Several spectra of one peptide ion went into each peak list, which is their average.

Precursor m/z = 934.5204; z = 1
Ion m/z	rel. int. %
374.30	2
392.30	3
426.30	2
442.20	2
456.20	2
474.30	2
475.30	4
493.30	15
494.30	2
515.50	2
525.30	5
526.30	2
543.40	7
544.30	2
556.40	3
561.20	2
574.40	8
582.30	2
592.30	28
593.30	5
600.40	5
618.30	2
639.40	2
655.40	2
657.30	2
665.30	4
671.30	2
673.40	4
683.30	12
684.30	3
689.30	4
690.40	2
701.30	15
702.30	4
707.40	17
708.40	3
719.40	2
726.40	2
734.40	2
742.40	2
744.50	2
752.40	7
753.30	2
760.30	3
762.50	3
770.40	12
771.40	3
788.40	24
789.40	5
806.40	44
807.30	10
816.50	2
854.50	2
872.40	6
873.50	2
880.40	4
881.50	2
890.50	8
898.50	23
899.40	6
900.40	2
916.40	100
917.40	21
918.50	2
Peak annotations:
y5	493.30
y6	592.30
y7	707.40
y8	806.40
b7	701.30
b7-H2O	683.30
b8-H2O	770.40
b8 or y8-H2O	788.40
p-H2O	916.40
y5 13C	494.30
y6 13C	593.30
b7-H2O 13C	684.30
b7 13C	702.30
y7 13C	708.40
b8-H2O 13C	771.40
y8 13C	807.30
Putative IDs:
1) KVDVTGTSK (99%)
Formula: C39H71N11O15; Monoisotopic mass: 933.5131 Da; Intensity explained: 61%; Backbone bonds with an ion: 5 of 8; Source protein: Large ribosomal subunit protein uL3 (rplC, P60438); Location: 106-114; Species: Escherichia coli

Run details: The material is from Escherichia coli. Fragmented using CID. Low-resolution MS/MS; allow 0.5 m/z on fragment masses.